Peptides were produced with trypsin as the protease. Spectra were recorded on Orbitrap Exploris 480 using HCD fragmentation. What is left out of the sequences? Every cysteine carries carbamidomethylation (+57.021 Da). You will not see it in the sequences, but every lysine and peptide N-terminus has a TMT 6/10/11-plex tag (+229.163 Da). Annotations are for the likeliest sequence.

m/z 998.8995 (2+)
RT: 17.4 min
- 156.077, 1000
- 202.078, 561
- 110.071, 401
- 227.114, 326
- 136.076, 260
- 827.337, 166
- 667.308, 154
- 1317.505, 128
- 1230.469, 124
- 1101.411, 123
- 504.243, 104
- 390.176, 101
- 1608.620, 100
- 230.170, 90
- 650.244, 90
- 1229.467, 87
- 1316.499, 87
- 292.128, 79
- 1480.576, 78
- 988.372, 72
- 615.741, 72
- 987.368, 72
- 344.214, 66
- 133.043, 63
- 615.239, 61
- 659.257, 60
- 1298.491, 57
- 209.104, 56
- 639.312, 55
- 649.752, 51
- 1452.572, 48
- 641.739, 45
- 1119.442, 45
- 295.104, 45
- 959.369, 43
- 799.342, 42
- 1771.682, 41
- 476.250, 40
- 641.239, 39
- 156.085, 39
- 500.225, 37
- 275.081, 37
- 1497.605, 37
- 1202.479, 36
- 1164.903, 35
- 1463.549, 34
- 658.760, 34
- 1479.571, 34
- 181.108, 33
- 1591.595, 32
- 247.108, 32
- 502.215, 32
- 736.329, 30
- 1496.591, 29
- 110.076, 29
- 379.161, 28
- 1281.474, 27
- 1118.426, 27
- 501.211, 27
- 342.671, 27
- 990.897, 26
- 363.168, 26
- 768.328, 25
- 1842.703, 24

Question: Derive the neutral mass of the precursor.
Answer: Subtract 1.00728 from the m/z and multiply the result by 2: 1995.784 Da.

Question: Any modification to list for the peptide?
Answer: No, there is none to report.

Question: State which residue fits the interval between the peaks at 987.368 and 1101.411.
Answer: Here the gap is 114.043, a match for asparagine (N) with its residue mass of 114.043.

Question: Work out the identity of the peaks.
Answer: [(110.07, "immonium H"), (133.04, "immonium C(cam)"), (136.08, "immonium Y"), (156.08, "y1"), (209.10, "y2-H2O"), (227.11, "y2"), (230.17, "intact tag"), (275.08, "int(CN)"), (292.13, "int(YQ)"), (344.21, "b1"), (363.17, "int(QYA)"), (379.16, "int(QSY)"), (390.18, "y3"), (476.25, "a2"), (500.23, "y4-H2O"), (501.21, "y4-NH3"), (504.24, "b2"), (639.31, "a3"), (667.31, "b3"), (768.33, "y6"), (799.34, "a4"), (827.34, "b4"), (959.37, "a5"), (987.37, "b5"), (988.37, "b5 13C"), (1101.41, "b6"), (1229.47, "b7"), (1230.47, "b7 13C"), (1298.49, "b8-H2O"), (1316.50, "b8"), (1317.51, "b8 13C"), (1479.57, "b9")]

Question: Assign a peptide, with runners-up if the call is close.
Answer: NCYCCNQSYQYAH 99%

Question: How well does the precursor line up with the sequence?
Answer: Since the calculated m/z is 998.9005, the error works out to -1.0 ppm.

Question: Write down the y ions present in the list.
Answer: y1, y2, y3 and y6.